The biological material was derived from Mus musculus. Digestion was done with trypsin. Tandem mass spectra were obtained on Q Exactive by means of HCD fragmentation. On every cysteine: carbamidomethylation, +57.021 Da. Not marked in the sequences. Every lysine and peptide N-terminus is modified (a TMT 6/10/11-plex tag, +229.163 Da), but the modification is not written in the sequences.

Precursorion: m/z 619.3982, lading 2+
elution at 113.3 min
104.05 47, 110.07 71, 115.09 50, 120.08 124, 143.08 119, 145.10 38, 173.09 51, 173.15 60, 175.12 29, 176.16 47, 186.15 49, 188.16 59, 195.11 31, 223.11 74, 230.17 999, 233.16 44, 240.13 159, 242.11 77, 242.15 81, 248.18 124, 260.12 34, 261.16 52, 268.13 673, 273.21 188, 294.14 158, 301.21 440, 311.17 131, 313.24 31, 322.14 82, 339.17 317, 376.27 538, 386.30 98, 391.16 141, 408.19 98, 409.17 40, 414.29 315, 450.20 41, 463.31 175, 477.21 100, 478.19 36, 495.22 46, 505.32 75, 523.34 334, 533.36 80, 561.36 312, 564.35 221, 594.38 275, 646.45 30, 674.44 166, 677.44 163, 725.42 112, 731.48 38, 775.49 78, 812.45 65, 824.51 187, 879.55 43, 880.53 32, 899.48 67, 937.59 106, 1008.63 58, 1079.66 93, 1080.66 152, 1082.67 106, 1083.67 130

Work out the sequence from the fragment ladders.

Charge 2+ and m/z 619.3982 put the neutral mass of the precursor at 1236.782 Da.

For the y series, read from the C-terminus and start from water plus a proton (19.018):
y1 376.27: +357.25 = K(+229.16)
y2 463.31: +87.04 = S
y3 564.35: +101.04 = T
y4 677.44: +113.09 = L/I
y5 824.51: +147.07 = F
y6 937.59: +113.08 = L/I
Subtract the last y ion from the whole peptide (MH+): 300.20 = A with the terminal +229.16

Stepping through the b ions from the N-terminus, beginning from a proton (1.007):
b1 301.21: +300.20 = A with the terminal +229.16
b2 414.29: +113.08 = L/I
b3 561.36: +147.07 = F
b4 674.44: +113.08 = L/I
b5 775.49: +101.05 = T
Going from the last b ion to the whole peptide (MH+ minus water): 444.29 = perhaps K(+229.16) + S (order unknown)

Sequence matched: ALFLTSK (theoretical mass 1236.785 Da). Telling L from I takes more than these masses.

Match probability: 0.99
Annotation: 230.17 (intact tag); 376.27 (y1); 301.21 (b1); 414.29 (b2); 561.36 (b3); 564.35 (y3); 273.21 (a1); 824.51 (y5); 463.31 (y2); 674.44 (b4); 677.44 (y4); 120.08 (immonium F); 937.59 (y6); 386.30 (a2); 533.36 (a3); 775.49 (b5); 646.45 (a4)